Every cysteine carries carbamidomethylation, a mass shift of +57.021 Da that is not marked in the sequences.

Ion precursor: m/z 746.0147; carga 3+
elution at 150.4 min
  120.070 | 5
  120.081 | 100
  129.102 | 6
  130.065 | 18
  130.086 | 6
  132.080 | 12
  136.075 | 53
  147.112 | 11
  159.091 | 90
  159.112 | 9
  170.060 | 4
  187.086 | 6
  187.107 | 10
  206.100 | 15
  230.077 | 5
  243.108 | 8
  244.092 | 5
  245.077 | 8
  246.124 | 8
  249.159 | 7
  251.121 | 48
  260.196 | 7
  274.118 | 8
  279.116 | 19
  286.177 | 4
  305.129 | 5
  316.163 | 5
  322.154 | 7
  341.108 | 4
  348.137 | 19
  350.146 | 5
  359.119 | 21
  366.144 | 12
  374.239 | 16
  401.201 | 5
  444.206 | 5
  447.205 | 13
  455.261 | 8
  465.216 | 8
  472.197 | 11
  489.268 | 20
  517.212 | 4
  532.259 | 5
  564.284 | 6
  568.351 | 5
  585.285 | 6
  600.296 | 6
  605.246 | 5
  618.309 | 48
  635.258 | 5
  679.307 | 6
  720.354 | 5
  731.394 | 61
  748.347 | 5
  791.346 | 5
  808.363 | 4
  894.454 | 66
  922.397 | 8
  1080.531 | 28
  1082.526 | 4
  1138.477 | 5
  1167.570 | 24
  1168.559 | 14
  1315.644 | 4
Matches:
* MFSVVDENFSWYLEDNIK 0.99
Mods: none
Calculated monoisotopic mass: 2235.0194 Da
Error: +1.3 ppm
Matched intensity: 82%
Cleavages seen: 15 of 17
Source protein: Ceruloplasmin (CP, P00450)
Peptide ends: one end was not made by the enzyme
Assignments: 147.112 y1, 260.196 y2, 374.239 y3, 489.268 y4, 618.309 y5, 731.394 y6, 894.454 y7, 1080.531 y8, 1167.570 y9, 279.116 b2, 366.144 b3, 465.216 b4, 564.284 b5, 679.307 b6, 922.397 b8, 129.102 y1-H2O, 130.086 y1-NH3, 600.296 y5-H2O, 532.259 y8-NH3 2+, 348.137 b3-H2O, 447.205 b4-H2O, 1138.477 b10-H2O, 251.121 a2, 159.112 SV-CO internal, 187.107 SV internal, 230.077 DN internal, 244.092 EN internal, 245.077 DE internal, 246.124 SW-CO internal, 274.118 SW internal, 286.177 SVV internal, 322.154 WY-CO internal, 341.108 DEN-H2O internal, 350.146 WY internal, 359.119 DEN internal, 401.201 SVVD internal, 120.081 Imm-F, 136.075 Imm-Y, 159.091 Imm-W

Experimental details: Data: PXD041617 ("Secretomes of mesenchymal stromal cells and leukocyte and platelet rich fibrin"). The sample originates from Homo sapiens. Sample details: material: L-PRF conditioned medium; extract: conditioned medium, 3 kDa ultrafiltration. Cleaved with trypsin. Fragment spectra were generated by HCD and measured on LTQ Orbitrap Elite.